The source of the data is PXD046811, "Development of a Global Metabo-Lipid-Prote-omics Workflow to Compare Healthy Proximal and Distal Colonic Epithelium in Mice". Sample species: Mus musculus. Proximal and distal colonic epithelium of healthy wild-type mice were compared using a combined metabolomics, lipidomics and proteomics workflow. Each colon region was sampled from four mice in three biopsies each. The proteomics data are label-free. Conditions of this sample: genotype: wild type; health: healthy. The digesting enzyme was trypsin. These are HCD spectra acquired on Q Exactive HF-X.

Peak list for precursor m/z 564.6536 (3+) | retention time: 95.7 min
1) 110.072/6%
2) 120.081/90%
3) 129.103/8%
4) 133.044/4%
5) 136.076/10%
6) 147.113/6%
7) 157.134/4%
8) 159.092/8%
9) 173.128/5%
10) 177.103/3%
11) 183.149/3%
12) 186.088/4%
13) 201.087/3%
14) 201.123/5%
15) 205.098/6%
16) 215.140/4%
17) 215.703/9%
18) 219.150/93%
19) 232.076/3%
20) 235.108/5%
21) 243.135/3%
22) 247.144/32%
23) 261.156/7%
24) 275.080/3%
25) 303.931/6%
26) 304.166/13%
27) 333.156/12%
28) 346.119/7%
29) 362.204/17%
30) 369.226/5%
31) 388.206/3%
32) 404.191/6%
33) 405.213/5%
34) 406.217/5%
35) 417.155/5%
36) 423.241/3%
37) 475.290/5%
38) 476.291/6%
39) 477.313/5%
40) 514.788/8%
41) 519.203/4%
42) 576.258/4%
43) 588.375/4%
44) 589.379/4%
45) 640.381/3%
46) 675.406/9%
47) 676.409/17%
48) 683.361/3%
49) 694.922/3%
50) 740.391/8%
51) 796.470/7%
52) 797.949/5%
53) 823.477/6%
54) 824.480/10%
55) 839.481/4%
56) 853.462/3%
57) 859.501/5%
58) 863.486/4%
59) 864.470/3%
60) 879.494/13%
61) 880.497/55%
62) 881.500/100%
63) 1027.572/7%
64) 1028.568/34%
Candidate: HLLLYQALGWQPPR
Reliability: 0.90
Not ruled out: none
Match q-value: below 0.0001
Observed mass: 1690.939 Da
Order not shown by the fragments: H1-L4, Q6-A7, W10-Q11, P12-R14
Peak assignments:
136.08 → Y immonium
740.39 → y(6)
159.09 → W immonium
110.07 → H immonium
477.31 → b(4)
369.23 → y(3)
839.48 → b(7)
640.38 → b(5)
683.36 → y(5)
853.46 → y(7)